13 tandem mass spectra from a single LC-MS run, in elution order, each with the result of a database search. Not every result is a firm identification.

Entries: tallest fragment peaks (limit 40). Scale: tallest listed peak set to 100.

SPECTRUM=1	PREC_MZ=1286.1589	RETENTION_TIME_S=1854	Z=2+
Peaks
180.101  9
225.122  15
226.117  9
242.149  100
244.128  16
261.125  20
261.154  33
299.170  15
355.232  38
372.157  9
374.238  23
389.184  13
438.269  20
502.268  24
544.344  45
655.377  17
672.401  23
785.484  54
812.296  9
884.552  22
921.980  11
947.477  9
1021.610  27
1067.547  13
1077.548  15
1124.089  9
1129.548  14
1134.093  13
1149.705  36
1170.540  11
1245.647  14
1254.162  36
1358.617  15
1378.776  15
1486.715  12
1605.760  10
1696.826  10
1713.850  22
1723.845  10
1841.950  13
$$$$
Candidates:
- IQIM[+15.9949]IDKGM[+31.9898]DNDKHVLQGLINK | 0.80
Precursor neutral mass: 2570.303 Da
Fragment assignments: 225.122 -> b(2)-17; 242.149 -> b(2); 244.128 -> y(2)-17; 261.125 -> IM[+15.9949] internal; 261.154 -> y(2); 299.170 -> LQG internal; 355.232 -> b(3); 374.238 -> y(3); 389.184 -> QIM[+15.9949] internal; 438.269 -> b(4)-64; 502.268 -> b(4); 544.344 -> y(5); 655.377 -> y(6)-17; 672.401 -> y(6); 785.484 -> y(7); 884.552 -> y(8); 1021.610 -> y(9); 1129.548 -> b(10)-64; 1149.705 -> y(10); 1254.162 -> prec-64^2; 1358.617 -> b(12)-64; 1378.776 -> y(12); 1486.715 -> b(13)-64; 1696.826 -> y(15)-17; 1713.850 -> y(15); 1841.950 -> y(16)

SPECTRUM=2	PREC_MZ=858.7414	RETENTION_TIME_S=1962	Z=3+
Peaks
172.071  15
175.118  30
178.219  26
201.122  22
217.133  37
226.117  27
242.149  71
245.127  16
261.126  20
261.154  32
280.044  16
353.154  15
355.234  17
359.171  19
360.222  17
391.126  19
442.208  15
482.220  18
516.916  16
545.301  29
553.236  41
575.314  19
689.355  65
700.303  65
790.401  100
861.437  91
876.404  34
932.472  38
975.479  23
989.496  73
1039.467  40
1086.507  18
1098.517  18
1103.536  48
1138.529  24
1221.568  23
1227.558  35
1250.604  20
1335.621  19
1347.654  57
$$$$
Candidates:
- AETHNFPTTVEPFNGAATGSGGE[+14.0157]IR | 0.85
Chemical formula: C111H168N32O39 | Precursor neutral mass: 2573.202 Da | Order not fixed by the main ion series: A1-N5, P7-V10, G19-S20, G21-I24
Fragment assignments: 172.071 -> NG internal; 175.118 -> y(1); 201.122 -> TV internal; 217.133 -> FP-28 internal; 245.127 -> FP internal; 353.154 -> THN internal; 359.171 -> NFP internal; 545.301 -> y(5); 553.236 -> b(5); 689.355 -> y(7); 700.303 -> b(6); 790.401 -> y(8); 861.437 -> y(9); 932.472 -> y(10); 989.496 -> y(11); 1086.507 -> y(12)-17; 1098.517 -> b(10); 1103.536 -> y(12); 1227.558 -> b(11); 1250.604 -> y(13); 1347.654 -> y(14)

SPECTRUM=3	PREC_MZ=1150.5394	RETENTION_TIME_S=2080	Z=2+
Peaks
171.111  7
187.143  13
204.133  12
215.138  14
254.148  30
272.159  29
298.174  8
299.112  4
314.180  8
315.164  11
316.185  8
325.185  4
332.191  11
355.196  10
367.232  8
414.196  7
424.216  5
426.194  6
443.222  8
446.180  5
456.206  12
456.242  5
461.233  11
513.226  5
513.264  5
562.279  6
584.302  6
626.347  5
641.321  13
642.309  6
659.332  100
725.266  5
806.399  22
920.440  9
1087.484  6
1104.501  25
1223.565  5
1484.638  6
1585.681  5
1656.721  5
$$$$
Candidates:
- GITITSAATTC[+57.0215]TW[+15.9949]NFPTEQGK | 0.75
Precursor neutral mass: 2299.064 Da
Fragment assignments: 171.111 -> b(2); 187.143 -> IT-28 internal; 204.133 -> y(2); 215.138 -> IT internal; 254.148 -> b(3)-18; 272.159 -> b(3); 298.174 -> TIT-18 internal; 314.180 -> y(3)-18; 315.164 -> y(3)-17; 316.185 -> TIT internal; 332.191 -> y(3); 367.232 -> b(4)-18; 443.222 -> y(4)-18; 456.206 -> PTEQ internal; 461.233 -> y(4); 513.226 -> PTEQG internal; 562.279 -> y(5); 626.347 -> b(7)-18; 641.321 -> y(6)-18; 642.309 -> y(6)-17; 659.332 -> y(6); 806.399 -> y(7); 920.440 -> y(8); 1104.501 -> y(9)-18; 1223.565 -> y(10); 1484.638 -> y(12); 1585.681 -> y(13); 1656.721 -> y(14)

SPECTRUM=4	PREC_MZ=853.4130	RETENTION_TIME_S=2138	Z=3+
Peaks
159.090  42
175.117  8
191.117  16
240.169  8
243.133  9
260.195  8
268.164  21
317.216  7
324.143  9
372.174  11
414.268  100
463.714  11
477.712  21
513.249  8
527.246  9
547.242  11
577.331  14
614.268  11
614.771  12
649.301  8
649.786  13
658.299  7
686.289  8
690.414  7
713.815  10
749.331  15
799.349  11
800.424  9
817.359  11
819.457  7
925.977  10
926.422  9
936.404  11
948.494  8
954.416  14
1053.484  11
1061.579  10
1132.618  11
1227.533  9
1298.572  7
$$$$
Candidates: no confident match
Precursor neutral mass: 2557.217 Da

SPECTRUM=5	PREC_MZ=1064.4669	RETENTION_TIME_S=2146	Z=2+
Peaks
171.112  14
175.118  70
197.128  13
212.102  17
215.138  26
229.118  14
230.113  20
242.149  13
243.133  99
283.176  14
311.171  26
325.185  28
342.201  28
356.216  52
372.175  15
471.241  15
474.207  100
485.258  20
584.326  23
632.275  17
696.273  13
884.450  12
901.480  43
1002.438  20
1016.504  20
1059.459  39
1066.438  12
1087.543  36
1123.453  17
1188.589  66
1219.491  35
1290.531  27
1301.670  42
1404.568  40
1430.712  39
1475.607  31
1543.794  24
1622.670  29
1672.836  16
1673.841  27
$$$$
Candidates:
- IGATVFANAC[+57.0215]GPC[+57.0215]IGM[+31.9898]WDR | 0.20
- IGATVFANAC[+57.0215]GPC[+57.0215]IGMW[+31.9898]DR | 0.20
These differ only in where the modification sits.
Precursor neutral mass: 2126.919 Da
Fragment assignments, assuming the first: 171.112 -> b(2); 175.118 -> y(1); 242.149 -> b(3); 325.185 -> b(4)-18; 696.273 -> y(5); 1066.438 -> y(8); 1123.453 -> y(9)

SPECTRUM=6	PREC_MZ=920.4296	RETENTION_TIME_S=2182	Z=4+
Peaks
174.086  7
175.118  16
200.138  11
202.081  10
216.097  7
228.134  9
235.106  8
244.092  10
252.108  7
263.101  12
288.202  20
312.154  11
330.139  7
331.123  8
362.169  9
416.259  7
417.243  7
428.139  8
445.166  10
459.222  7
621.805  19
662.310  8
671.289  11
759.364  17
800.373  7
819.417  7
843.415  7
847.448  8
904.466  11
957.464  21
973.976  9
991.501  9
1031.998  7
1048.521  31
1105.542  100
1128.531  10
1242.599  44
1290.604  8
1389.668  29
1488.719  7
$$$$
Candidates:
- NSQDFVQNKFNTGHN[+0.9840]PVDFVFHGGSGSTLEEIR | 0.65
- NSQDFVQN[+0.9840]KFNTGHNPVDFVFHGGSGSTLEEIR | 0.10
- NSQDFVQNKFN[+0.9840]TGHNPVDFVFHGGSGSTLEEIR | 0.10
These differ only in where the modification sits.
Precursor neutral mass: 3677.689 Da
Fragment assignments, assuming the first: 174.086 -> a(2); 175.118 -> y(1); 200.138 -> VQ-28 internal; 202.081 -> b(2); 216.097 -> SQ internal; 228.134 -> VQ internal; 235.106 -> DF-28 internal; 244.092 -> QD internal; 252.108 -> HGG internal; 263.101 -> DF internal; 288.202 -> y(2); 312.154 -> N[+0.9840]PV internal; 330.139 -> b(3); 331.123 -> SQD internal; 362.169 -> DFV internal; 417.243 -> y(3); 428.139 -> b(4)-17; 445.166 -> b(4); 459.222 -> PVDF internal; 621.805 -> y(12)^2; 847.448 -> y(7); 904.466 -> y(8); 973.976 -> y(18)^2; 991.501 -> y(9); 1048.521 -> y(10); 1105.542 -> y(11); 1128.531 -> y(21)^2; 1242.599 -> y(12); 1389.668 -> y(13)

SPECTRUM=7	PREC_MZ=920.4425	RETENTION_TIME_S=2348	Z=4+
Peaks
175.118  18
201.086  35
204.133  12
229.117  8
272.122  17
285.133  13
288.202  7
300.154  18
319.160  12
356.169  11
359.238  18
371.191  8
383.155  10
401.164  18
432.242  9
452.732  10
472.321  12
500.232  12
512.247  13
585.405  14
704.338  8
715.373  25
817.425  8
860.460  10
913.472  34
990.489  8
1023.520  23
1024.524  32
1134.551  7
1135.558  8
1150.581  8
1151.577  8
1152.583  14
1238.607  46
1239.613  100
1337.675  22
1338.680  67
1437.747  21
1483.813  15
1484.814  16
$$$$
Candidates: unidentified
Precursor neutral mass: 3677.741 Da

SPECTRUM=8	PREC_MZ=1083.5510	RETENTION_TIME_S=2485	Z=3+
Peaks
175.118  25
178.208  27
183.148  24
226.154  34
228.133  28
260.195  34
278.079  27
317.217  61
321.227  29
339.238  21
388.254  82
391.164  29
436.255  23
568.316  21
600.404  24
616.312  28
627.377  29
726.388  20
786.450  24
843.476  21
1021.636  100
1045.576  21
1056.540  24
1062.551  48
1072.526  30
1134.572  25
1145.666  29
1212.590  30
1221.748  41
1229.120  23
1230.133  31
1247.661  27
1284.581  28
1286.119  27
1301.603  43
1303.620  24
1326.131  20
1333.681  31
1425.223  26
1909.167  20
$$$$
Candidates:
- KPLNM[+31.9898]ILDDGGDLTNM[+15.9949]VIDRYPELVAGIK | 0.40
Precursor neutral mass: 3247.631 Da
Fragment assignments: 226.154 -> b(2); 228.133 -> VAG internal; 260.195 -> y(2); 317.217 -> y(3); 321.227 -> b(3)-18; 339.238 -> b(3); 388.254 -> y(4); 391.164 -> LNM[+31.9898] internal; 436.255 -> b(4)-17; 600.404 -> y(6); 616.312 -> b(5); 1072.526 -> b(9); 1145.666 -> y(10); 1284.581 -> b(12)-17; 1301.603 -> b(12)

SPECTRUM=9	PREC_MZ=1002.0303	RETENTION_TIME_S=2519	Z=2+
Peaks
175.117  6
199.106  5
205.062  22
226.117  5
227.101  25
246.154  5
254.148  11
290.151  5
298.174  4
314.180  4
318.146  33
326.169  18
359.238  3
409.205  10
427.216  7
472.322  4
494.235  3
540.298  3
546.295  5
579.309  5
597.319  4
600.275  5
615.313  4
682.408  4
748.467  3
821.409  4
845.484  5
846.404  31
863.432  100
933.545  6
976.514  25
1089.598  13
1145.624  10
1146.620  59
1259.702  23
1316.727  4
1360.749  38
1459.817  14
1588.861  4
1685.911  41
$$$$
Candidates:
- M[+15.9949]GLPEVTLGLIPGYGGTQR[+28.0313] | 0.50
Precursor neutral mass: 2002.046 Da
Fragment assignments: 199.106 -> PE-28 internal; 205.062 -> b(2); 227.101 -> PE internal; 254.148 -> b(3)-64; 290.151 -> a(3); 314.180 -> y(2)-17; 318.146 -> b(3); 326.169 -> PEV internal; 427.216 -> PEVT internal; 540.298 -> PEVTL internal; 546.295 -> y(5); 579.309 -> b(6)-64; 597.319 -> PEVTLG internal; 846.404 -> y(8)-17; 863.432 -> y(8); 976.514 -> y(9); 1089.598 -> y(10); 1146.620 -> y(11); 1259.702 -> y(12); 1360.749 -> y(13); 1459.817 -> y(14); 1588.861 -> y(15); 1685.911 -> y(16)

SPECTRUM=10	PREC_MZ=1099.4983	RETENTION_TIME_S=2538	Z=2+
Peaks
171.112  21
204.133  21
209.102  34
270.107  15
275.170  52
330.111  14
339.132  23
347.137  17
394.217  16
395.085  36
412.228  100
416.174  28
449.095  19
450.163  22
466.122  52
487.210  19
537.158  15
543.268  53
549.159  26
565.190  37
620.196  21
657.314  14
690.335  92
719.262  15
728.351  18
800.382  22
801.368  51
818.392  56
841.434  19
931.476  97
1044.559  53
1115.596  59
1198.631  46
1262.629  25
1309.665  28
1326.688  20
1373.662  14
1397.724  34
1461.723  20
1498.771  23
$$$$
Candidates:
- VAC[+47.9847]QDATAQM[+15.9949]ALLQFMHAGK | 0.90
Chemical formula: C91H148N26O31S3 | Precursor neutral mass: 2196.982 Da | Order not fixed by the main ion series: V1-A2, C3-Q4, A6-T7, A8-Q9, G19-K20
Fragment assignments: 171.112 -> b(2); 204.133 -> y(2); 209.102 -> HA internal; 275.170 -> y(3); 347.137 -> AQM[+15.9949] internal; 394.217 -> y(4)-18; 395.085 -> C[+47.9847]QD internal; 412.228 -> y(4); 416.174 -> FMH internal; 450.163 -> b(4); 466.122 -> AC[+47.9847]QD internal; 487.210 -> FMHA internal; 543.268 -> y(5); 565.190 -> b(5); 690.335 -> y(6); 719.262 -> b(7)-18; 801.368 -> y(7)-17; 818.392 -> y(7); 931.476 -> y(8); 1044.559 -> y(9); 1115.596 -> y(10); 1198.631 -> y(11)-64; 1262.629 -> y(11); 1326.688 -> y(12)-64; 1373.662 -> y(12)-17; 1397.724 -> y(13)-64; 1461.723 -> y(13); 1498.771 -> y(14)-64

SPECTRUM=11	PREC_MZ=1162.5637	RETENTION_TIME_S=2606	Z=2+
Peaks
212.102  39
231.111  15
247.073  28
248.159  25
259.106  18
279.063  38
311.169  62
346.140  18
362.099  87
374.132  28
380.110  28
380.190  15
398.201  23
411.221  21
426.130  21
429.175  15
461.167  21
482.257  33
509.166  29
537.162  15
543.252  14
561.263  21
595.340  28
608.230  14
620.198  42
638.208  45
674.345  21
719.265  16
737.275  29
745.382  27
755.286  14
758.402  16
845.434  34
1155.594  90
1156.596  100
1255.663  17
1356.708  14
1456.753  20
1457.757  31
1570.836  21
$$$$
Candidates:
- EFDM[+31.9898]TVITTVPNVSYLAYTK | 0.40
Precursor neutral mass: 2323.113 Da
Fragment assignments: 248.159 -> y(2); 259.106 -> b(2)-18; 311.169 -> VPN internal; 362.099 -> DM[+31.9898]T-18 internal; 374.132 -> b(3)-18; 380.110 -> DM[+31.9898]T internal; 398.201 -> PNVS internal; 411.221 -> y(3); 426.130 -> FDM[+31.9898] internal; 482.257 -> y(4); 537.162 -> b(4)-18; 561.263 -> PNVSY internal; 595.340 -> y(5); 638.208 -> b(5)-18; 674.345 -> PNVSYL internal; 737.275 -> b(6)-18; 755.286 -> b(6); 758.402 -> y(6); 845.434 -> y(7); 1155.594 -> y(10); 1156.596 -> y(10) isotope; 1456.753 -> y(13); 1457.757 -> y(13) isotope

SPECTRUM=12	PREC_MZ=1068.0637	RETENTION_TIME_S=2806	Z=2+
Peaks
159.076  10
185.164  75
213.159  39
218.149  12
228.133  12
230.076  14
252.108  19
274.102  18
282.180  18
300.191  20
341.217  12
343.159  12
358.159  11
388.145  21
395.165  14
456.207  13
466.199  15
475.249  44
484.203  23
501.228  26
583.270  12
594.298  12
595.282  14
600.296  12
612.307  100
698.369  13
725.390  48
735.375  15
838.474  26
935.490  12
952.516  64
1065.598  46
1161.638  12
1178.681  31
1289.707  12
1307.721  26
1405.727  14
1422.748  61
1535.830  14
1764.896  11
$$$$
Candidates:
- LVSADNLDELINLLHNE[+14.0157]AK | 0.90
Chemical formula: C93H155N25O32 | Precursor neutral mass: 2134.113 Da | Order not fixed by the main ion series: L1-V2, D5-N6, N16-E17, A18-K19
Fragment assignments: 159.076 -> SA internal; 185.164 -> a(2); 213.159 -> b(2); 218.149 -> y(2); 228.133 -> NL internal; 230.076 -> DN internal; 252.108 -> HN internal; 274.102 -> SAD internal; 282.180 -> b(3)-18; 300.191 -> b(3); 341.217 -> LIN internal; 343.159 -> DNL internal; 358.159 -> LDE internal; 388.145 -> SADN internal; 395.165 -> HNE[+14.0157] internal; 466.199 -> HNE[+14.0157]A internal; 475.249 -> y(4); 583.270 -> b(6)-17; 594.298 -> y(5)-18; 595.282 -> y(5)-17; 600.296 -> b(6); 612.307 -> y(5); 725.390 -> y(6); 838.474 -> y(7); 935.490 -> y(8)-17; 952.516 -> y(8); 1065.598 -> y(9); 1178.681 -> y(10); 1289.707 -> y(11)-18; 1307.721 -> y(11); 1405.727 -> y(12)-17; 1422.748 -> y(12); 1535.830 -> y(13); 1764.896 -> y(15)

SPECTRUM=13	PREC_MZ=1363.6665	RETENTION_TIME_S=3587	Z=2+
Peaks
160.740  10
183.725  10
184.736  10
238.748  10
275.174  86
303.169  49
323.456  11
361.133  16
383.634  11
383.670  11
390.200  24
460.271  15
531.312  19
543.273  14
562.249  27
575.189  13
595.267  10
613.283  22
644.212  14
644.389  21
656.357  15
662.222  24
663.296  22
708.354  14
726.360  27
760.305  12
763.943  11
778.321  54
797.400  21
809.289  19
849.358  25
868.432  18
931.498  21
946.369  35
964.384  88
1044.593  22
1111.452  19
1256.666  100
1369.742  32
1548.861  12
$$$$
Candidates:
- [+26.0157]-YLSGDTDADFFVLPDIGTEIAAIEK | 0.90
Precursor neutral mass: 2725.318 Da | Order not fixed by the main ion series: Y1-L2, G4-D5, F11-V12, P14-D15, G17-E19, A22-K25
Fragment assignments: 275.174 -> a(2); 303.169 -> b(2); 361.133 -> SGDT internal; 390.200 -> b(3); 460.271 -> y(4); 531.312 -> y(5); 562.249 -> b(5); 613.283 -> PDIGTE internal; 644.389 -> y(6); 663.296 -> b(6); 760.305 -> b(7)-18; 778.321 -> b(7); 849.358 -> b(8); 931.498 -> y(9); 946.369 -> b(9)-18; 964.384 -> b(9); 1044.593 -> y(10); 1111.452 -> b(10); 1256.666 -> y(12); 1369.742 -> y(13)

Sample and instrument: The material is from Flavobacterium johnsoniae UW101. Experimental condition: strain: UW101; material: soluble fraction; extract: SDS-PAGE gel bands, trypsin digest. Digestion enzyme: trypsin. These spectra were measured on Orbitrap Fusion Lumos.